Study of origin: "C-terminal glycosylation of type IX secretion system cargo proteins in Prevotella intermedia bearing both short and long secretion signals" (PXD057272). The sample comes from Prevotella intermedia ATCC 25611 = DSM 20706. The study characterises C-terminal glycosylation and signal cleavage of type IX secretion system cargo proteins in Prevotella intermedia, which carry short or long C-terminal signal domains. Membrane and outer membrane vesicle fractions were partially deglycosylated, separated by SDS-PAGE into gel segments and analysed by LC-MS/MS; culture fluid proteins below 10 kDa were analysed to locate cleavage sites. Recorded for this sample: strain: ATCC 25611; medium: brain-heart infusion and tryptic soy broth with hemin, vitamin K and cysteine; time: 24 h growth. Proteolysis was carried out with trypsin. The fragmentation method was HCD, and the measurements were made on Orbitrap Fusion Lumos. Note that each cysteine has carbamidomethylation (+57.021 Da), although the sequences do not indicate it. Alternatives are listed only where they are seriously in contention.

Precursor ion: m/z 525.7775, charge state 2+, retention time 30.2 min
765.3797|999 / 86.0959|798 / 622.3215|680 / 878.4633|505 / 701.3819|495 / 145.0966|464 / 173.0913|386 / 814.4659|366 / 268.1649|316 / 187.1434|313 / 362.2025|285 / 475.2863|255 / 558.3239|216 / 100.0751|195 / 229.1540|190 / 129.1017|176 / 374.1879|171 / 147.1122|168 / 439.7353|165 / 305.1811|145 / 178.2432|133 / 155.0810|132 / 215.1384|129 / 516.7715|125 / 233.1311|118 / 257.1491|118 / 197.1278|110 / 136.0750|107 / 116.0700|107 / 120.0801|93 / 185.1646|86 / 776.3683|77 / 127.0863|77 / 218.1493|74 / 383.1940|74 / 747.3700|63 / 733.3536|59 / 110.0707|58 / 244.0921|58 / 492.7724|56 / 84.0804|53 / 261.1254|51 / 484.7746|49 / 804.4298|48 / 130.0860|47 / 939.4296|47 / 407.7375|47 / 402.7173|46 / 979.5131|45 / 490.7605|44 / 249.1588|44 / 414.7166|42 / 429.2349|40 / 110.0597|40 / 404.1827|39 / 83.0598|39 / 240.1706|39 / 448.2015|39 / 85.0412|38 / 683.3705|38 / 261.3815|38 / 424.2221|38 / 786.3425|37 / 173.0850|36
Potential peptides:
#1 ATLE(me)M(ox)LGSAK, 90%
Modified residues: methylation on E4 and oxidation on M5
Molecular formula: C44H79N11O16S
Error: -2.1 ppm
Share of listed intensity explained: 82%
Bonds covered: 9 of 9
Observed mass: 1049.540 Da
Annotation: 84.0804 -> K-NH3 immonium; 86.0959 -> L/I immonium; 129.1017 -> y1-H2O; 130.0860 -> y1-NH3; 145.0966 -> a2; 147.1122 -> y1; 155.0810 -> b2-H2O; 173.0913 -> b2; 187.1434 -> int(TL-CO); 197.1278 -> int(TL-H2O); 215.1384 -> int(TL); 218.1493 -> y2; 229.1540 -> int(LE(me)-CO); 233.1311 -> int(M(ox)L-CO); 257.1491 -> int(LE(me)); 261.1254 -> int(M(ox)L); 268.1649 -> b3-H2O; 305.1811 -> y3; 362.2025 -> y4; 374.1879 -> y7-H2O++; 383.1940 -> y7++; 404.1827 -> int(LE(me)M(ox)); 407.7375 -> y8-CH4SO++; 429.2349 -> b4; 439.7353 -> y8++; 475.2863 -> y5; 516.7715 -> parent-H2O++; 558.3239 -> y6-CH4SO; 622.3215 -> y6; 701.3819 -> y7-CH4SO; 747.3700 -> y7-H2O; 765.3797 -> y7; 814.4659 -> y8-CH4SO; 878.4633 -> y8; 979.5131 -> y9